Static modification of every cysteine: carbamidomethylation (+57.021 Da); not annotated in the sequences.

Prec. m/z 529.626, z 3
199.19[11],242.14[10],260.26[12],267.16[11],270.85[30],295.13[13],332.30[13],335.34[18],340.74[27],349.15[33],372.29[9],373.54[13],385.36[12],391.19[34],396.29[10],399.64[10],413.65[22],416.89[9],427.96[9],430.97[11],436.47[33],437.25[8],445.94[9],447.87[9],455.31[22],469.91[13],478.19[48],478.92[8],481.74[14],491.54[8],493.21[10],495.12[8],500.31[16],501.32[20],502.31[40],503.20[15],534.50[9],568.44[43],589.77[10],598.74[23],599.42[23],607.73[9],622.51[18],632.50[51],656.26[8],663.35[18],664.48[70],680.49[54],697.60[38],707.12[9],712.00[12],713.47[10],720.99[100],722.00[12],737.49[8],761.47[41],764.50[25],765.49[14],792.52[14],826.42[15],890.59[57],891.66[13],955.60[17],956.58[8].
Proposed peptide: LRANIEEELQMLK
Estimated confidence: confident, 99%
Other contenders: none close
Formula: C68H119N19O22S
Bond coverage: 9 of 12
Residues whose order the peaks leave open: R2-N4, L9-Q10
Annotated peaks: 260.26 = y2 | 391.19 = y3 | 632.50 = y5 | 761.47 = y6 | 890.59 = y7 | 445.94 = y7++ | 737.49 = y12++ | 455.31 = b4 | 568.44 = b5 | 697.60 = b6 | 349.15 = b6++ | 955.60 = b8 | 478.19 = b8++ | 664.48 = b11++ | 720.99 = b12++ | 712.00 = b12-H2O++ | 501.32 = y4-H2O or y8-H2O++ | 891.66 = y7 isotope | 956.58 = b8 isotope

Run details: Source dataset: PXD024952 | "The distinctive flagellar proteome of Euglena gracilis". Organism(s): Euglena gracilis. Flagella released by ethanol treatment and collected by differential centrifugation; pellicle isolated by sonication and sucrose gradient; whole cell lysate by sonication. Short in-gel SDS-PAGE with tryptic digest; nano LC-MS/MS on Orbitrap Velos Pro. Sample conditions: strain: Z1; medium: Hutner's medium; material: flagellar fraction. The enzyme used for digestion was trypsin. Fragment spectra were generated by CID and measured on LTQ Orbitrap Velos. Fragments were measured at unit resolution, so match them within 0.5 m/z.